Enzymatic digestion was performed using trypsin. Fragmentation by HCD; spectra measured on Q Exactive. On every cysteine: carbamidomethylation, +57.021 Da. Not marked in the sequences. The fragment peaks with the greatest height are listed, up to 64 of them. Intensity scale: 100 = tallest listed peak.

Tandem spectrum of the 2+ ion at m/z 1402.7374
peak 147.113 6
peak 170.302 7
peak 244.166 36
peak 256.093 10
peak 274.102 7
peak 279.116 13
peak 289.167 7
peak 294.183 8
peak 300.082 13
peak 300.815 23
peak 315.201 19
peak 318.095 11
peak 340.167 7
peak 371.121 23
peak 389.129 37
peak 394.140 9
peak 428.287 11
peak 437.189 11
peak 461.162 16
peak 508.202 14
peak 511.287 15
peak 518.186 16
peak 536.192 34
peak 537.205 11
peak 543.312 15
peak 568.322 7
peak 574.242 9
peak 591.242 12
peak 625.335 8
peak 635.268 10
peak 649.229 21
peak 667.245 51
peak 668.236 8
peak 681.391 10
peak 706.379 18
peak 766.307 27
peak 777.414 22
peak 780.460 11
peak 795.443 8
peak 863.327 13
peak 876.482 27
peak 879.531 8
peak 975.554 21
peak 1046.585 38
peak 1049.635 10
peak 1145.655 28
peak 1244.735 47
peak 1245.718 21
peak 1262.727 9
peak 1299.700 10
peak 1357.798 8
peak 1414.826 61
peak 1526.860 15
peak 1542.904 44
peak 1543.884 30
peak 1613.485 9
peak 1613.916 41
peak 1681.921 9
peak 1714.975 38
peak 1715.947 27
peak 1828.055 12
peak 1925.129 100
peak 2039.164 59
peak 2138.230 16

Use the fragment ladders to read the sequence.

Precursor m/z = 1402.7374, charge = 2+, neutral mass = 2803.460 Da.

y-ion ladder, read starting at the C-terminus, from H2O plus a proton (19.018):
y1 147.113: +128.095 = K
y2 244.166: +97.053 = P
y3 315.201: +71.035 = A
y4 428.287: +113.086 = L/I
y5 543.312: +115.025 = D
y6 706.379: +163.067 = Y
y7 777.414: +71.035 = A
y8 876.482: +99.068 = V
y9 975.554: +99.072 = V
y10 1046.585: +71.031 = A
y11 1145.655: +99.070 = V
y12 1244.735: +99.080 = V
y14 1414.826: +170.091 = a gap consistent with A + V, or G + L/I
y15 1542.904: +128.078 = Q
y17 1714.975: +172.071 = a gap consistent with A + T
y18 1828.055: +113.080 = L/I
y20 2039.164: +211.109 = a gap consistent with N + P
y21 2138.230: +99.066 = V
Beyond the last y ion, up to the whole peptide (MH+): 666.24 = a gap, not read here

b ions: N-terminus first, starting mass one proton (1.007):
b? 318.095: +317.088 = a gap, not read here
b? 389.129: +71.034 = A
b? 536.192: +147.063 = F
b? 667.245: +131.053 = M
b? 766.307: +99.062 = V

That gives [gap 317.088]AFMV[gap 211.109]L[gap 172.071]Q[gap 170.091]VVAVVAYDLAPK; these steps do not settle the rest. Any L could be I.

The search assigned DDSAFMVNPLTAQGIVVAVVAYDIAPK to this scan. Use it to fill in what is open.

- DDS: calculated 317.086, observed 317.088
- NP: calculated 211.096, observed 211.109
- TA: calculated 172.085, observed 172.071
- GI: calculated 170.106, observed 170.091
Peptide mass: 2803.447 Da (calculated).

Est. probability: 99%
Ion assignments: 147.113: y1; 244.166: y2; 256.093: int(DSA-18); 274.102: int(DSA); 279.116: int(FM); 300.082: b3-18; 315.201: y3; 318.095: b3; 371.121: b4-18; 389.129: b4; 428.287: y4; 508.202: a5; 511.287: int(PLTAQ); 518.186: b5-18; 536.192: b5; 543.312: y5; 649.229: b6-18; 667.245: b6; 706.379: y6; 766.307: b7; 777.414: y7; 863.327: b8-17; 876.482: y8; 975.554: y9; 1046.585: y10; 1145.655: y11; 1244.735: y12; 1357.798: y13; 1414.826: y14; 1542.904: y15; 1613.916: y16; 1714.975: y17; 1828.055: y18; 1925.129: y19; 2039.164: y20; 2138.230: y21